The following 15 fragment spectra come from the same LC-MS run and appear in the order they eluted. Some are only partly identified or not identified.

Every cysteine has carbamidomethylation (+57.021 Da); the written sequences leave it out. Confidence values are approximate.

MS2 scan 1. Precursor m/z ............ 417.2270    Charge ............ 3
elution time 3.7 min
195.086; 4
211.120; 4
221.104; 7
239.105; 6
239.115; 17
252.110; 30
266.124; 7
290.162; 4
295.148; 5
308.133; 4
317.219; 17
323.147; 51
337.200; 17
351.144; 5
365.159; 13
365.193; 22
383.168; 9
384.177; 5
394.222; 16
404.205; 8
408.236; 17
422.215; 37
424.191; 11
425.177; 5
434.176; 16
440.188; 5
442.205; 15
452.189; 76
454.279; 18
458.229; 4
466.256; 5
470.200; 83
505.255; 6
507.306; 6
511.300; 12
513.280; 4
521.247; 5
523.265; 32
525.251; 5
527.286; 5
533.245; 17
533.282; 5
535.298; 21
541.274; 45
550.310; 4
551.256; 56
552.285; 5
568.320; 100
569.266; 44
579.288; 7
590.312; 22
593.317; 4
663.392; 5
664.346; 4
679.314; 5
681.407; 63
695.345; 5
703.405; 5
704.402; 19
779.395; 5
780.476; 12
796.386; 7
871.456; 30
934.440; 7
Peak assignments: y3 +AVK = 317.219, y4 +H = 454.279, y5 +G = 511.300, y6 +G = 568.320, y7 +L = 681.407, y8 +V = 780.476, b2 +HT = 239.115, b4 +SG = 383.168, b5 +S = 470.200, b6 +V = 569.266, b12²⁺ = 552.285, b2-H2O = 221.104, b3-H2O = 308.133, b4-H2O = 365.159, b5-H2O = 452.189, b6-H2O = 551.256, b7-H2O = 664.346, b10-H2O²⁺ = 458.229, a2 = 211.120, a5 = 442.205, a6 = 541.274, internal-GH = 195.086, internal-GGH = 252.110, internal-GHA = 266.124, internal-GGHA = 323.147, internal-LGGH = 365.193
Proposed peptides:
1. HTSGSVLGGHAVK, probability 99%
PTMs: none
Explained intensity: 65%
Bond coverage: 9 of 12
Precursor neutral mass: 1248.659 Da
Residues whose order the peaks leave open: H1-T2, S3-G4, A11-V12

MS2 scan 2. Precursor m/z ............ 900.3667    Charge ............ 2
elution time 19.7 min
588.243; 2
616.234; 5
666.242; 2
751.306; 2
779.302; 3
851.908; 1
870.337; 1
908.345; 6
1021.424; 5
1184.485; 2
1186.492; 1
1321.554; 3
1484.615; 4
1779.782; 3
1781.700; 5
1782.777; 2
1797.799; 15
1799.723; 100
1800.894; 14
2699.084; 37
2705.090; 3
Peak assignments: y5 = 666.242, y7 +NQ = 908.345, y8 +I = 1021.424, y9 +Y = 1184.485, y10 +H = 1321.554, y11 +Y = 1484.615, b5 = 616.234, b6 +Y = 779.302, a5 = 588.243, a6 = 751.306, p = 1799.723
Proposed peptides:
1. AEDYHYINQGNCCR, probability 90%
PTMs: only the fixed ones
Explained intensity: 62%
Bond coverage: 6 of 13
Precursor neutral mass: 1798.719 Da
Residues whose order the peaks leave open: A1-D3, N8-Q9, G10-R14

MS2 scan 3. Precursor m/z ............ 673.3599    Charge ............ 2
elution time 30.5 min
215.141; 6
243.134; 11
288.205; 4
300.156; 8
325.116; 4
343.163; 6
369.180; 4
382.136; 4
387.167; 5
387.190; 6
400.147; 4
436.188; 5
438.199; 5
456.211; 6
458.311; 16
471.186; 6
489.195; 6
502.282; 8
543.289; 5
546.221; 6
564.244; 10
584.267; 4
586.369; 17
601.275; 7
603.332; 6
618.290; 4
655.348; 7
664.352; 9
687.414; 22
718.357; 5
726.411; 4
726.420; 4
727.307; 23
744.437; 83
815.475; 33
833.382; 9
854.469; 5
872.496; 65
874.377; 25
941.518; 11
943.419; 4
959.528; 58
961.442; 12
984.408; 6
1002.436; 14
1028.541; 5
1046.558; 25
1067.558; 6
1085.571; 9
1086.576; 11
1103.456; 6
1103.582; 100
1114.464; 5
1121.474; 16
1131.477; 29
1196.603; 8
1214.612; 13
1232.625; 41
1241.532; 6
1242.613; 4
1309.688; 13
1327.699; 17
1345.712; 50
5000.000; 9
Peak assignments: y2 +LR = 288.205, y4 +GL = 458.311, y5 +Q = 586.369, y6 +T = 687.414, y7 +G = 744.437, y8 +A = 815.475, y9 +G = 872.496, y10 +S = 959.528, y11 +S = 1046.558, y12 +G = 1103.582, y13 +E = 1232.625, b2 +IE = 243.134, b3 +G = 300.156, b4 +S = 387.190, y7-H2O = 726.420, y10-H2O = 941.518, y11-H2O = 1028.541, y12-H2O = 1085.571, y12-H2O²⁺ = 543.289, y13-H2O = 1214.612, b4-H2O = 369.180, b5-H2O = 456.211, b7-H2O = 584.267, a2 = 215.141, p-H2O²⁺ = 664.352, p = 1345.712, y12-H2O 13C = 1086.576
Proposed peptides:
1. IEGSSGAGTQGLLR, probability 99%
PTMs: none
Explained intensity: 66%
Bond coverage: 11 of 13
Precursor neutral mass: 1344.705 Da
Residues whose order the peaks leave open: G11-L12, L13-R14
Likely also present: NVEQFYQECK/2 at m/z 672.80, with b3 = 343.163, y3 = 436.188, y4 = 564.244, b5 = 618.290, y5 = 727.307, y6 = 874.377, y7 = 1002.436, y8 = 1131.477

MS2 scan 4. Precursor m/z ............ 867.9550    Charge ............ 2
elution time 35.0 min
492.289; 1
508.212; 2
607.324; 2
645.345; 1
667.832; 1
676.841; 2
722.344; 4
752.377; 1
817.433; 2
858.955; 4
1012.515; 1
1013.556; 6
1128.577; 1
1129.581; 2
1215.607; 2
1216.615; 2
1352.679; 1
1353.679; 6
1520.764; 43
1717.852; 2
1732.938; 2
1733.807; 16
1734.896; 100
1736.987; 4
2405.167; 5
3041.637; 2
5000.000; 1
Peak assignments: y5 = 645.345, y7 +TA = 817.433, y9 +PV = 1013.556, y10 +D = 1128.577, y11 +S = 1215.607, y12 +H = 1352.679, y12²⁺ = 676.841, y14 +PA = 1520.764, b6 = 607.324, b7 +D = 722.344, y12-H2O²⁺ = 667.832, y14-NH3²⁺ = 752.377, p-H2O²⁺ = 858.955, p = 1734.896, internal-PAHSD = 508.212, y10 13C = 1129.581, y11 13C = 1216.615
Proposed peptides:
1. TLPAHSDPVTAVHFSR, probability 90%
PTMs: none
Explained intensity: 82%
Bond coverage: 7 of 15
Precursor neutral mass: 1733.895 Da
Residues whose order the peaks leave open: T1-L2, P3-A4, P8-V9, T10-A11, V12-R16

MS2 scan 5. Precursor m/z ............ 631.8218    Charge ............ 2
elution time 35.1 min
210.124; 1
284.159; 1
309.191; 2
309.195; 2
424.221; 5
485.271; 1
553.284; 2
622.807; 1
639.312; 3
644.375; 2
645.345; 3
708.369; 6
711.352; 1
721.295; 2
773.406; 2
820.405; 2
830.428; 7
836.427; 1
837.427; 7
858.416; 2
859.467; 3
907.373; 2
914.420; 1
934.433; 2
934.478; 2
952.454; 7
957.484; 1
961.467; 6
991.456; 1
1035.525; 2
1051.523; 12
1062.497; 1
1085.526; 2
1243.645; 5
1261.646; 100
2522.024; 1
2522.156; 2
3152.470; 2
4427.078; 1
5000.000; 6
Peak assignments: y5 = 645.345, y6 +Q = 773.406, y7 +G = 830.428, y8 +M = 961.467, b3-H2O = 284.159, b9-NH3 = 934.433, p-H2O²⁺ = 622.807
Proposed peptides:
1. TSLMGQFVSHR, probability 90%
PTMs: none
Explained intensity: 11%
Bond coverage: 4 of 10
Precursor neutral mass: 1261.629 Da
Residues whose order the peaks leave open: T1-L3, F7-R11

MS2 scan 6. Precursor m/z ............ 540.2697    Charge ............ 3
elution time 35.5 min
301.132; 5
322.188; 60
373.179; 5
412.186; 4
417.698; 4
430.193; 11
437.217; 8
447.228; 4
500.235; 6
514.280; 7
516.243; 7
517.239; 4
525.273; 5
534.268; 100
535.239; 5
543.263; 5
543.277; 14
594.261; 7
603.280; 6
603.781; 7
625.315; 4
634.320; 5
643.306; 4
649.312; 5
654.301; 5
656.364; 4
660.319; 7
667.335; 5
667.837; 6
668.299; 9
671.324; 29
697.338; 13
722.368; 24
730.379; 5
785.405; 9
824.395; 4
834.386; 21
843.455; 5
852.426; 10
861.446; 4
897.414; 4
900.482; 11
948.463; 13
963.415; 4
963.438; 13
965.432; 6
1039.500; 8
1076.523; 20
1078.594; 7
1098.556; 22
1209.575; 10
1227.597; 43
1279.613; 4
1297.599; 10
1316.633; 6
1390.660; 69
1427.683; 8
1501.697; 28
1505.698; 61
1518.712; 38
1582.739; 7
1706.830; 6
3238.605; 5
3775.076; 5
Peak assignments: y2 +FR = 322.188, y3 +D = 437.217, y4 +P = 534.268, y5 +H = 671.324, y6 +Y = 834.386, y6²⁺ = 417.698, y7 +E = 963.438, y8 +I = 1076.523, y9²⁺ +E = 603.280, y10²⁺ +K = 667.335, y12 +GD = 1505.698, b5 = 543.277, b6 +I = 656.364, b7 +E = 785.405, b8 +Y = 948.463, b9²⁺ +H = 543.263, b11 +PD = 1297.599, b11²⁺ = 649.312, y4-NH3 = 517.239, y5-NH3 = 654.301, y10-NH3 = 1316.633, b5-H2O = 525.273, b11-H2O = 1279.613, internal-YH = 301.132, internal-GDKE = 430.193, internal-EIEY = 535.239, y9²⁺ 13C = 603.781, y10²⁺ 13C = 667.837
Proposed peptides:
1. LGDKEIEYHPDFR, probability 99%
PTMs: none
Explained intensity: 52%
Bond coverage: 10 of 12
Precursor neutral mass: 1617.787 Da
Residues whose order the peaks leave open: G2-D3, F12-R13

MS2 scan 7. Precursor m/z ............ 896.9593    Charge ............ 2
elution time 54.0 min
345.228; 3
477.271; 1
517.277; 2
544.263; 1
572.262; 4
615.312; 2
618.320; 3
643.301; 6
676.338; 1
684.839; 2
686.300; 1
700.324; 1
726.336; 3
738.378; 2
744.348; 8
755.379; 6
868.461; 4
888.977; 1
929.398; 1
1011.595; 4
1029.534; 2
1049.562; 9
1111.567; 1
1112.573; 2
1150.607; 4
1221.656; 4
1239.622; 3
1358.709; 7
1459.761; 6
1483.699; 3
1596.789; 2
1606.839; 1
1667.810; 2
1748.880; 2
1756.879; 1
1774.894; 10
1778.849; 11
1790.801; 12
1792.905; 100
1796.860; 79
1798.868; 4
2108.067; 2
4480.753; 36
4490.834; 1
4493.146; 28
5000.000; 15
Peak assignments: y5 = 477.271, y7 +FN = 738.378, y10 +PTL = 1049.562, y11 +T = 1150.607, y12 +A = 1221.656, y13 +H = 1358.709, y14 +T = 1459.761, y15 +F = 1606.839, b4 = 572.262, b5 +A = 643.301, b6 +T = 744.348, b6-H2O = 726.336, p = 1792.905
Proposed peptides:
1. WFTHATPTLFNAGTTK, probability 90%
PTMs: none
Explained intensity: 38%
Bond coverage: 8 of 15
Precursor neutral mass: 1791.904 Da
Residues whose order the peaks leave open: P7-L9, F10-N11, A12-K16

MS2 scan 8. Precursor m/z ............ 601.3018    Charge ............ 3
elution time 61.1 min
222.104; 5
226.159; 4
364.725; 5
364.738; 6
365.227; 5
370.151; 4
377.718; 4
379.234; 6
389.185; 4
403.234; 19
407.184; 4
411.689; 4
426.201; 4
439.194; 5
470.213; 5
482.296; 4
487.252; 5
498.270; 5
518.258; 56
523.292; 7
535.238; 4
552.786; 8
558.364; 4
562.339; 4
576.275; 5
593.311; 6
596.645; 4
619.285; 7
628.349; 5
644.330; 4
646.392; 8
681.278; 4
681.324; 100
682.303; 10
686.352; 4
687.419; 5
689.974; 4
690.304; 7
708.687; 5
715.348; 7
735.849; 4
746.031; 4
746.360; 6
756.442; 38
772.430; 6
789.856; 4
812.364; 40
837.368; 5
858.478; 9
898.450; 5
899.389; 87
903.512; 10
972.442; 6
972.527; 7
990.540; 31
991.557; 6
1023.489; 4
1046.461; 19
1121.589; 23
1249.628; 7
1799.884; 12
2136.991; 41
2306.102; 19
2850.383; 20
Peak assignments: y3 +IDR = 403.234, y4 +D = 518.258, y5 +Y = 681.324, y6 +M = 812.364, y7 +S = 899.389, y8 +F = 1046.461, b6 = 756.442, b7 +F = 903.512, b8 +S = 990.540, b9 +M = 1121.589, b4-NH3 = 482.296, b8-H2O = 972.527, b8-NH3²⁺ = 487.252, b9-NH3²⁺ = 552.786
Proposed peptides:
1. KKLEWAFSMYDIDR, probability 90%
PTMs: none
Explained intensity: 57%
Bond coverage: 6 of 13
Precursor neutral mass: 1800.884 Da
Residues whose order the peaks leave open: K1-A6, I12-R14

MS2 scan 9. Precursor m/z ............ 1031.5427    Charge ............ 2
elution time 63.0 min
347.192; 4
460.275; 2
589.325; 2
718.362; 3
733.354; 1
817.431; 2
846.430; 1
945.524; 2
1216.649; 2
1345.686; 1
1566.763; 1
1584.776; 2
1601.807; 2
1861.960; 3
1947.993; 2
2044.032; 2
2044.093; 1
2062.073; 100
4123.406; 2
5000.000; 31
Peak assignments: y3 +EAK = 347.192, y4 +I = 460.275, y6 +EE = 718.362, y7 +V = 817.431, y8 +K = 945.524, y11 +AAE = 1216.649, y12 +E = 1345.686, y14 +QQ = 1601.807, y16 +FI = 1861.960, b5 = 589.325, b7 +QE = 846.430, b14-H2O = 1584.776, p = 2062.073
Proposed peptides:
1. ISFIQQEAAEKVEEIEAK, probability 99%
PTMs: none
Explained intensity: 76%
Bond coverage: 10 of 17
Precursor neutral mass: 2061.071 Da
Residues whose order the peaks leave open: I1-S2, F3-I4, A8-E10, E16-K18

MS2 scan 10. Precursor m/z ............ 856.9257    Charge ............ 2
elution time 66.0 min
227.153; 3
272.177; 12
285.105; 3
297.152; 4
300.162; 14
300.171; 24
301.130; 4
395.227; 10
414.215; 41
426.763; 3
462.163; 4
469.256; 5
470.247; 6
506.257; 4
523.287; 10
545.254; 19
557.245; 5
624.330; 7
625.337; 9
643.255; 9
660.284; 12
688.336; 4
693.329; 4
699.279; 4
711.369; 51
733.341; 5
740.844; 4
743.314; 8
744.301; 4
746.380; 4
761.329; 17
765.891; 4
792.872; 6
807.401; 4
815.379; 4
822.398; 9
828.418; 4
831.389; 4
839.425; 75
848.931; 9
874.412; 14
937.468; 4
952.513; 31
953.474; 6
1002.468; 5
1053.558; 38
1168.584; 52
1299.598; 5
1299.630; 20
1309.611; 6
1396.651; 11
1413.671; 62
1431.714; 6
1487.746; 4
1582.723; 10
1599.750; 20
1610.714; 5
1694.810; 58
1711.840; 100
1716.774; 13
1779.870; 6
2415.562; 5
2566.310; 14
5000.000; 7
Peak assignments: y3 +TFK = 395.227, y4 +Q = 523.287, y5 +T = 624.330, y6 +S = 711.369, y7 +Q = 839.425, y8 +L = 952.513, y9 +T = 1053.558, y10 +D = 1168.584, y11 +M = 1299.630, y12 +N = 1413.671, y13 +W = 1599.750, b2 +LW = 300.171, b3 +N = 414.215, b4 +M = 545.254, b5 +D = 660.284, b6 +T = 761.329, b7 +L = 874.412, b8 +Q = 1002.468, y4-NH3 = 506.257, y7-NH3 = 822.398, y12-NH3 = 1396.651, y13-NH3 = 1582.723, b5-NH3 = 643.255, b6-H2O = 743.314, b6-NH3 = 744.301, a2 = 272.177, internal-WN = 301.130, internal-NMDT = 462.163
Proposed peptides:
1. LWNMDTLQSTQTFK, probability 65%
2. LWNMDTIQSTQTFK, probability 35%
I/L variants: identical fragment masses.
Precursor neutral mass: 1711.837 Da

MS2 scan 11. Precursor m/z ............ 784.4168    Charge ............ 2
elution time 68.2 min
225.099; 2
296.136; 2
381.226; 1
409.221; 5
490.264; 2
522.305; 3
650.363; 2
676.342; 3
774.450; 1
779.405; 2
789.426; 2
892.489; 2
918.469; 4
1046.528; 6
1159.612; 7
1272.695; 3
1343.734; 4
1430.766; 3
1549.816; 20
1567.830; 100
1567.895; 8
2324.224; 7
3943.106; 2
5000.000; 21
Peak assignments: y4 = 490.264, y5 +W = 676.342, y6 +I = 789.426, y12 = 1430.766, b7 = 779.405, b8 +I = 892.489, a2 = 225.099, p = 1567.830
Proposed peptides:
1. HDDVLKAIWSIDR, probability 90%
PTMs: none
Explained intensity: 54%
Bond coverage: 4 of 12
Precursor neutral mass: 1566.819 Da
Residues whose order the peaks leave open: D2-A7, S10-R13

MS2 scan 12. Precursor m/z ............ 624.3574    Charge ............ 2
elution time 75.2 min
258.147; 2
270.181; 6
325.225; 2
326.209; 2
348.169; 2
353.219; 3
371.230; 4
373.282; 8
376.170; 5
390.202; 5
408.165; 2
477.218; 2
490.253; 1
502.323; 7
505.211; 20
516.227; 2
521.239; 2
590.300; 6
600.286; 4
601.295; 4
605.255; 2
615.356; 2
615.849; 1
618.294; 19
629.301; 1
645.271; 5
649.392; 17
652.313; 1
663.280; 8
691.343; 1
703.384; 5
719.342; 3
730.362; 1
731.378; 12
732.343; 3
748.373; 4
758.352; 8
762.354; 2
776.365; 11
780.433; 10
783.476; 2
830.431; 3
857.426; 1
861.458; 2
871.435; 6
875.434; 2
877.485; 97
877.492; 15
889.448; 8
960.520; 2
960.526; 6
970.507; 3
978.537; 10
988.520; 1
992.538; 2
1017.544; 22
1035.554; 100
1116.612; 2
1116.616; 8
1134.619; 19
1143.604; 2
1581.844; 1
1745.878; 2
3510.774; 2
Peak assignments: y3 +LLK = 373.282, y4 +E = 502.323, y5 +F = 649.392, y6 +M = 780.433, y7 +P = 877.485, y8 +T = 978.537, y9 +G = 1035.554, y10 +V = 1134.619, b3 +IVG = 270.181, b4 +T = 371.230, b8 = 875.434, b9 +L = 988.520, y8-H2O = 960.520, y9-H2O = 1017.544, y10-H2O = 1116.612, b4-H2O = 353.219, b8-H2O = 857.426, b9-H2O = 970.507, p-H2O²⁺ = 615.356, p-NH3²⁺ = 615.849, internal-VGT = 258.147, internal-PMF = 376.170, internal-FEL = 390.202, internal-TPMF = 477.218, internal-PMFE = 505.211, internal-MFEL = 521.239, internal-PMFEL = 618.294, internal-PMFELL = 731.378
Proposed peptides:
1. IVGTPMFELLK, probability 99%
PTMs: none
Explained intensity: 73%
Bond coverage: 9 of 10
Precursor neutral mass: 1246.700 Da
Residues whose order the peaks leave open: L10-K11

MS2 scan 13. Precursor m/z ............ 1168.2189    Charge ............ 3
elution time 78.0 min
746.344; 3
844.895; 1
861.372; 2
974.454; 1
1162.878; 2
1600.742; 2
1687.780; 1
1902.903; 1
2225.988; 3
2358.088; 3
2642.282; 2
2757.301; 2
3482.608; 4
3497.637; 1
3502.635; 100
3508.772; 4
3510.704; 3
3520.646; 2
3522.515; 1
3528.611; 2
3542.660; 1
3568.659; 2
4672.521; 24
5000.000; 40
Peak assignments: y7 = 746.344, y8 +D = 861.372, y9 +L = 974.454, y15 = 1600.742, y16 +S = 1687.780, y20 = 2225.988, b17 = 1902.903, b24 = 2642.282, b25 +D = 2757.301, p = 3502.635
Proposed peptides:
1. ICQPSSGVHVVLPDYYSPNNMGLLDPNTSDGR, probability 60%
Precursor neutral mass: 3501.635 Da

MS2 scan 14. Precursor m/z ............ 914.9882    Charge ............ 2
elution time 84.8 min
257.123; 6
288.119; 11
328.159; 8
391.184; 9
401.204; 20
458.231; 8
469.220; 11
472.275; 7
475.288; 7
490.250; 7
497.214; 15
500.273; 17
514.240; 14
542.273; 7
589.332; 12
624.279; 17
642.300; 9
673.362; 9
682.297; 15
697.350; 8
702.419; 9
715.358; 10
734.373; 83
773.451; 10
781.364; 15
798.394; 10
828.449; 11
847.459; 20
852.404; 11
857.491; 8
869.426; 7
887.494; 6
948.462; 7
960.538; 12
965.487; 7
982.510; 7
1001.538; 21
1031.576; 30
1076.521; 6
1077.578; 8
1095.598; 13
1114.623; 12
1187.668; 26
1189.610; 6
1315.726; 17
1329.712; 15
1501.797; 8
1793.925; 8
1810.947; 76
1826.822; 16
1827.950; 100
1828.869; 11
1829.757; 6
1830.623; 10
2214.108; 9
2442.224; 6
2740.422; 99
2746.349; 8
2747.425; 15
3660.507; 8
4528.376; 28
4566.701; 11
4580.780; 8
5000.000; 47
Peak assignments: y4 = 475.288, y5 +N = 589.332, y6 +L = 702.419, y7 +A = 773.451, y8 +N = 887.494, y9 +N = 1001.538, y10 +L = 1114.623, y12 +SQ = 1329.712, b3 +TAD = 288.119, b4 +L = 401.204, b5 +V = 500.273, b7 +SQ = 715.358, b8 +L = 828.449, b7-H2O = 697.350, a5 = 472.275
Proposed peptides:
1. TADLVSQLNNALNTLNK, probability 99%
PTMs: none
Explained intensity: 16%
Bond coverage: 10 of 16
Precursor neutral mass: 1827.962 Da
Residues whose order the peaks leave open: T1-D3, S6-Q7, T14-K17

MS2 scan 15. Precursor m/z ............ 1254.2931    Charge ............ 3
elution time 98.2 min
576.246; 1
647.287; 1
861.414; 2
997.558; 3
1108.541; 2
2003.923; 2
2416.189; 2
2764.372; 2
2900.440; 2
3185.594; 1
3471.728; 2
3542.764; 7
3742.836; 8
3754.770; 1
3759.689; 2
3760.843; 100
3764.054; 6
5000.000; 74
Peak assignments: y25 = 2764.372, b9 = 997.558
Proposed peptides:
1. LIVSDLENLPENSACLTLYTNEQGGILDDLIVTK, probability 60%
Precursor neutral mass: 3759.857 Da

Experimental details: organism=Adineta vaga. Sample details: material: whole animal soluble protein extract. Protease used: trypsin. The measurements were made on timsTOF Pro.